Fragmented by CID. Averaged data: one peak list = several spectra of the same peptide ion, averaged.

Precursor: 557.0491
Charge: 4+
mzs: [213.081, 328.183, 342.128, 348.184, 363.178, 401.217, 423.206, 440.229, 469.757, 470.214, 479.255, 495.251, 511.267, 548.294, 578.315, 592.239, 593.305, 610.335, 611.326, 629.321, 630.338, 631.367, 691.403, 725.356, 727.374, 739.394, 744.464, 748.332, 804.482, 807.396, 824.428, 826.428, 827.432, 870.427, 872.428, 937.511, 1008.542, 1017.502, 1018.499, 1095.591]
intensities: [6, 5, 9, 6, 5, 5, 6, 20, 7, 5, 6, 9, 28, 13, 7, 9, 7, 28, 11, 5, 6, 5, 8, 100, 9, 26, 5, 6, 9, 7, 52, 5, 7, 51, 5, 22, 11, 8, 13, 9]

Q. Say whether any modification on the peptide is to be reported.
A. No modification to report.

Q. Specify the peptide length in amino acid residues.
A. It has 21 residues.

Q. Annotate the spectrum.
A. {"213.081": "internal-PD", "328.183": "internal-LVD", "342.128": "internal-PDE", "348.184": "internal-FLS", "363.178": "y_7++", "423.206": "y_4-NH3", "440.229": "y_4", "470.214": "internal-KPDE", "511.267": "y_5", "548.294": "y_11++", "593.305": "y_6-NH3", "610.335": "b_6", "725.356": "y_7", "739.394": "b_7", "807.396": "y_8-NH3", "824.428": "y_8", "870.427": "b_8", "937.511": "y_9", "1008.542": "y_10", "1017.502": "b_9", "1095.591": "y_11"}

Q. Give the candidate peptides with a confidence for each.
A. IGVKPDEMFLSALVDVAGHAR
Estimated confidence: 99%

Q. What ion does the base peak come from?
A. The signal at m/z 725.356 is annotated y_7: the last 7 residues (DVAGHAR), charge 1+.

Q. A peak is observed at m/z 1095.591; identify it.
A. m/z 1095.591: y_11, the last 11 residues (SALVDVAGHAR), charge 1+.

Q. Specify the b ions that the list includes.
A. b6, b7, b8 and b9.